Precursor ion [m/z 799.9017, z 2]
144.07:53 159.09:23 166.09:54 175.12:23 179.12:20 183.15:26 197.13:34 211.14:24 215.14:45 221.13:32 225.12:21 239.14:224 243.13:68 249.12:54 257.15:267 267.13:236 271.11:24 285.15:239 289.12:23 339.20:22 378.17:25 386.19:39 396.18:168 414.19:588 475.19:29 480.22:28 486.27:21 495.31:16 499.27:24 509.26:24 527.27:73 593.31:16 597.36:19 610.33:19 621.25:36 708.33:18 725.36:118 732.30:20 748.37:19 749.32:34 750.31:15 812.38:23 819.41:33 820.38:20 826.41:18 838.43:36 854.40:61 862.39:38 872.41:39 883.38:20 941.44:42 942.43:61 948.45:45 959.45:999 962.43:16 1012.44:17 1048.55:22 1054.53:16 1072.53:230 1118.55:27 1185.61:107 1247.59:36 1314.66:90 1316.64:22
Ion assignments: 144.07 (a1), 183.15 (internal IP-CO), 211.14 (internal IP), 215.14 (internal IE-CO), 225.12 (internal IE-H2O), 243.13 (internal IE), 257.15 (a2), 267.13 (b2-H2O), 285.15 (b2), 339.20 (internal PLQ), 386.19 (a3), 396.18 (b3-H2O), 414.19 (b3), 480.22 (y8 2+), 495.31 (internal PLQR), 499.27 (a4), 509.26 (b4-H2O), 527.27 (b4), 593.31 (y10 2+), 610.33 (internal PLQRD), 621.25 (y5), 725.36 (internal PLQRDD), 862.39 (y7), 941.44 (y8-H2O), 942.43 (y8-NH3), 959.45 (y8), 1072.53 (y9), 1185.61 (y10), 1314.66 (y11)
Hits:
#1 [Acetyl]-EIEIIPLQRDDES [more likely than not, 80%]
#2 another sequence or form [less likely, 20%]
Observed mass: 1597.789 Da

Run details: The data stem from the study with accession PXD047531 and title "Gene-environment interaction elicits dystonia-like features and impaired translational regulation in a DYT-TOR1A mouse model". The sample comes from Mus musculus. The study tests whether a peripheral nerve crush injury triggers dystonia-like movement in mice carrying the DYT-TOR1A knock-in mutation, compared with wild-type mice. Cortex, striatum and cerebellum from injured and naive animals were profiled by proteomics as part of a multi-omic analysis. enzyme=trypsin. Spectra from Orbitrap Fusion, fragmentation method HCD.